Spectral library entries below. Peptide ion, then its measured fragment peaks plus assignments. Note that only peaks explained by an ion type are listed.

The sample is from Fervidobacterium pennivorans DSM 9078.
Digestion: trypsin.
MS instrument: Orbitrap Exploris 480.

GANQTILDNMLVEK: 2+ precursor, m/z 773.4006
#1 129.066: 28 [b2]
#2 129.102: 36 [y1-H2O]
#3 130.086: 15 [y1-NH3]
#4 147.113: 28 [y1]
#5 187.144: 14 [TI-CO internal]
#6 199.181: 7 [IL-CO internal]
#7 215.138: 14 [TI internal]
#8 226.082: 17 [b3-NH3]
#9 227.175: 6 [IL internal]
#10 230.114: 7 [QT internal]
#11 243.108: 58 [b3]
#12 258.145: 25 [y2-H2O]
#13 276.155: 29 [y2]
#14 343.159: 9 [LDN internal]
#15 354.141: 7 [b4-NH3]
#16 359.174: 7 [NML internal]
#17 371.167: 11 [b4]
#18 375.223: 31 [y3]
#19 454.203: 8 [b5-H2O]
#20 455.189: 13 [b5-NH3]
#21 472.213: 13 [b5]
#22 474.199: 20 [LDNM internal]
#23 488.307: 19 [y4]
#24 567.287: 12 [b6-H2O]
#25 568.277: 7 [b6-NH3]
#26 619.346: 10 [y5]
#27 643.343: 7 [y11-H2O^2+]
#28 733.391: 24 [y6]
#29 848.416: 49 [y7]
#30 961.501: 100 [y8]
#31 1074.584: 61 [y9]
#32 1175.630: 48 [y10]
#33 1286.656: 9 [y11-NH3]
Match confidence: 0.99

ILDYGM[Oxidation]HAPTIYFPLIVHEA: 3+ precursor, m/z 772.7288
#1 120.081: 90 [imm(F)]
#2 136.076: 100 [imm(Y)]
#3 183.149: 16 [PL-CO internal]
#4 185.164: 6 [IV-CO internal]
#5 199.180: 56 [a2]
#6 201.087: 7 [y2-H2O]
#7 211.144: 16 [PL internal]
#8 213.160: 6 [IV internal]
#9 227.175: 24 [b2]
#10 237.135: 15 [VH internal]
#11 267.108: 17 [HE internal]
#12 324.229: 16 [PLI internal]
#13 342.202: 9 [b3]
#14 356.156: 53 [y3]
#15 366.178: 6 [VHE internal]
#16 389.726: 25 [y7^2+]
#17 423.295: 9 [PLIV internal]
#18 455.223: 21 [y4]
#19 558.266: 7 [b10^2+]
#20 560.355: 13 [PLIVH internal]
#21 568.307: 14 [y5]
#22 681.394: 9 [y6]
#23 689.402: 15 [PLIVHE internal]
#24 778.444: 49 [y7]
#25 853.414: 7 [b8-CH4SO]
#26 917.417: 25 [b8]
#27 925.520: 12 [y8]
#28 1088.578: 10 [y9]
#29 1097.501: 10 [b10-H2O]
#30 1115.514: 19 [b10]
#31 1210.601: 6 [b11-H2O]
#32 1228.602: 14 [b11]
#33 1391.668: 9 [b12]
#34 1399.766: 12 [y12]
Match confidence: 0.95